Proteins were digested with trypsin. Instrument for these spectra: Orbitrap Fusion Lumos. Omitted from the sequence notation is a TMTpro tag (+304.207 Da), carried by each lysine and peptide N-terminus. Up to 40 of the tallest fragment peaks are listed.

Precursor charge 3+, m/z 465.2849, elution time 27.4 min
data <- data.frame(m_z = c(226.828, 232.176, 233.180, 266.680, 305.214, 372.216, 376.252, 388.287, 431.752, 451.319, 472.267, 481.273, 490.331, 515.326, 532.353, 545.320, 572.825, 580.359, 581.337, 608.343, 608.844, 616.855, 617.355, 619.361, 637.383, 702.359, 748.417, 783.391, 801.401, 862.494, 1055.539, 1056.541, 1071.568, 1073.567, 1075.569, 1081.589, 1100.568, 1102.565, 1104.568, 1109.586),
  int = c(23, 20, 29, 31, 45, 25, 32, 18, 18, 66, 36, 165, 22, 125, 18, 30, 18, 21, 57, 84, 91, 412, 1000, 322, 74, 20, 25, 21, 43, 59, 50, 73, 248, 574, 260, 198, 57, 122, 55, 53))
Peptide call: ARPQGEK
Match confidence: 0.90
Mods: only the fixed ones | Elemental formula: C48[13C]14H106N14[15N]4O17 | Precursor mass error: -0.4 ppm | Matched intensity: 12% | Order not shown by the fragments: P3-Q4
Interpreted peaks:
266.68,b2^2
305.21,tag ion
376.25,b1
431.75,y5^2
451.32,y1
472.27,b6^2
515.33,b2-NH3
532.35,b2
580.36,y2
637.38,y3
748.42,y4-NH3
862.49,y5